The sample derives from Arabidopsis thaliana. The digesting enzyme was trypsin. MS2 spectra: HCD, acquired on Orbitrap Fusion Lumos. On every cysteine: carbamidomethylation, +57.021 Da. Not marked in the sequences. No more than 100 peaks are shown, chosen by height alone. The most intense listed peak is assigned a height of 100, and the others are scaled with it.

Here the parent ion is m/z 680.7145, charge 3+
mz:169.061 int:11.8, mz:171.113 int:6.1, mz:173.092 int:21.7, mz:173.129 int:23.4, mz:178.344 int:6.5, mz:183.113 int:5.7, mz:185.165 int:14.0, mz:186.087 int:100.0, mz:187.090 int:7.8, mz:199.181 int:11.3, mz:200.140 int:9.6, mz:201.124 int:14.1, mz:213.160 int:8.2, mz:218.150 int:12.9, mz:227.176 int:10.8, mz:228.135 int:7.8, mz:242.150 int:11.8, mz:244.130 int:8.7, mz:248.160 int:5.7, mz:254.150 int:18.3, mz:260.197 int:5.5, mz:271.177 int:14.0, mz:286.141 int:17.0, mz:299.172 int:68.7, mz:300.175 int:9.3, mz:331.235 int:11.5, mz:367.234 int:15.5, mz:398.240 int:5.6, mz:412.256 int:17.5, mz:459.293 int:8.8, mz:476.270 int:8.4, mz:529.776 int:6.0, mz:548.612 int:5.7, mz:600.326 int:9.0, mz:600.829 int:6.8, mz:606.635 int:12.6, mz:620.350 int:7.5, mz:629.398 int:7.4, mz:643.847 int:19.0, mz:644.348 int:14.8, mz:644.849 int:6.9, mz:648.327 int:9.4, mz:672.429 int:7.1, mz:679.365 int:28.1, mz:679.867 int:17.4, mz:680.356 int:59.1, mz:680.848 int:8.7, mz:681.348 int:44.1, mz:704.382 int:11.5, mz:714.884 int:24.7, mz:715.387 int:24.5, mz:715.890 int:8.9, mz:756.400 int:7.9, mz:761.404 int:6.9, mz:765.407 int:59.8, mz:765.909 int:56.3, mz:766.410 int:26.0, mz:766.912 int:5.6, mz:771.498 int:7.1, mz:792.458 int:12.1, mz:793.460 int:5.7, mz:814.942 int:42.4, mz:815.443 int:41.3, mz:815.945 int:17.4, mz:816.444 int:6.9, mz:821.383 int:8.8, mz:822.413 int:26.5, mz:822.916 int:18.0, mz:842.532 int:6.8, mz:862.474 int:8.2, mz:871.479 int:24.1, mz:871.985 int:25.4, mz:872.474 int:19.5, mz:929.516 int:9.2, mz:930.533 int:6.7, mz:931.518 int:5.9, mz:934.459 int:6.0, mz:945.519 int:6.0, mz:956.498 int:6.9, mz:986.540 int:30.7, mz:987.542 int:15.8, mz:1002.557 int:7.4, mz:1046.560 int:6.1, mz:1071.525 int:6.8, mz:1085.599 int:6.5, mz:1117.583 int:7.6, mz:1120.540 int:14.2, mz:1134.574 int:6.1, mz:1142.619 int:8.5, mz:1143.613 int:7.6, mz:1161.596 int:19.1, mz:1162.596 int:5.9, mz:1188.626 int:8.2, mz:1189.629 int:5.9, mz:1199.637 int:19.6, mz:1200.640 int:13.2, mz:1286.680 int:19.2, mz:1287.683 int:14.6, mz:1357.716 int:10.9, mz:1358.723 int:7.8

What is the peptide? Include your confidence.
ANILVTAASGGVGHYAVQLAK
Confidence: near certain

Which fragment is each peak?
186.087 b2, 299.172 b3, 765.407 y16^2, 765.909 y16^2+i, 814.942 y17^2, 815.443 y17^2+i, 986.540 y9, 766.410 y16^2+2i, 871.985 y18^2+i, 714.884 y15^2, 715.387 y15^2+i, 871.479 y18^2, 173.092 int. TA, 1199.637 y12, 1286.680 y13, 643.847 y13^2, 412.256 b4, 815.945 y17^2+2i, 987.542 y9+i, 644.348 y13^2+i, 1287.683 y13+i, 201.124 y2-NH3, 185.165 int. LV-CO, 271.177 a3, 1200.640 y12+i, 218.150 y2, 792.458 y7, 169.061 b2-NH3, 242.150 int. QL, 331.235 y3, 199.181 int. IL-CO, 1357.716 y14, 227.176 int. IL, 200.140 y2-H2O, 300.175 b3+i, 929.516 y8, 600.326 y12^2, 715.890 y15^2+2i, 459.293 y4, 244.130 int. TAA, 1142.619 y11, 862.474 y18-H2O^2, 213.160 int. LV, 756.400 y16-H2O^2, 228.135 int. NI, 1358.723 y14+i, 187.090 b2+i, 1143.613 y11+i, 629.398 y6, 816.444 y17^2+3i, 644.849 y13^2+2i, 600.829 y12^2+i, 1085.599 y10, 171.113 int. AV, 793.460 y7+i, 766.912 y16^2+3i

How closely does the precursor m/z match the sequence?
The m/z calculates to 680.7127, so the error is +2.6 ppm.

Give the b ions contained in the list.
b2, b3 and b4.